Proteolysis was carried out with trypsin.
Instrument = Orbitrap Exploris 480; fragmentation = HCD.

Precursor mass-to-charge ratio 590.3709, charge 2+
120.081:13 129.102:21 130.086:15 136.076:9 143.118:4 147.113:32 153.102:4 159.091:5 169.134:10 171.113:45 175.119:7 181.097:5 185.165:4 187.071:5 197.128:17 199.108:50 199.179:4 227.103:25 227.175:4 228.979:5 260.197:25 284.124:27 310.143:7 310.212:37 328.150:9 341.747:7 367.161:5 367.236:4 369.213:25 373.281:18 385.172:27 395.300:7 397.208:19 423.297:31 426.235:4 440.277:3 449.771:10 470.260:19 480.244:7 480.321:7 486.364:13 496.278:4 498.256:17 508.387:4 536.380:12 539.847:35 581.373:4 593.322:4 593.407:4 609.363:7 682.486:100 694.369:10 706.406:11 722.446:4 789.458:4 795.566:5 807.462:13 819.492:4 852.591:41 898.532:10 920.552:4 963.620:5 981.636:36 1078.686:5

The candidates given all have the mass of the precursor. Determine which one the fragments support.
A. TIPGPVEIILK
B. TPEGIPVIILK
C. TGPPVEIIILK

B, peptide TPEGIPVIILK.

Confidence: 99%
Peak identities: 129.10 is y1-H2O; 130.09 is y1-NH3; 147.11 is y1; 169.13 is PV-CO internal; 171.11 is a2; 181.10 is b2-H2O; 187.07 is EG internal; 197.13 is PV internal; 199.11 is b2; 199.18 is II-CO internal; 227.10 is PE internal; 227.18 is II internal; 260.20 is y2; 284.12 is PEG internal; 310.14 is b3-H2O; 310.21 is IPV internal; 328.15 is b3; 341.75 is y6²⁺; 367.16 is b4-H2O; 367.24 is GIPV internal; 373.28 is y3; 385.17 is b4; 397.21 is PEGI internal; 423.30 is IPVI internal; 470.26 is a5; 480.24 is b5-H2O; 486.36 is y4; 498.26 is b5; 536.38 is PVIIL internal; 539.85 is y10²⁺; 682.49 is y6; 789.46 is b8-H2O; 795.57 is y7; 807.46 is b8; 852.59 is y8; 920.55 is b9; 963.62 is y9-H2O; 981.64 is y9; 1078.69 is y10